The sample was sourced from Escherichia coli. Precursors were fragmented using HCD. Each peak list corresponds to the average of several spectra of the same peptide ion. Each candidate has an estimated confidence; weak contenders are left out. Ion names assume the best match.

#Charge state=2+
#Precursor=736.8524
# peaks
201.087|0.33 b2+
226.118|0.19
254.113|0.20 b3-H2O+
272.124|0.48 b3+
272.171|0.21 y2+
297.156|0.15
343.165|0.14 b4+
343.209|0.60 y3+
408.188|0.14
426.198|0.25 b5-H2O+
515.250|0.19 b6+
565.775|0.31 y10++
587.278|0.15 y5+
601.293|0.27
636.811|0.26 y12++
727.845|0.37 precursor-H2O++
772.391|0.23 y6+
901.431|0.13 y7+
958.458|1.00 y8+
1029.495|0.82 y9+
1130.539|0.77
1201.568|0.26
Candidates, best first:
1) EAAATAGEK(+57.02)EDAPR, 0.75
2) EAAATAGEKED(+57.02)APR, 0.15
3) EAAATAGEKE(+57.02)DAPR, 0.10
Organism: Escherichia coli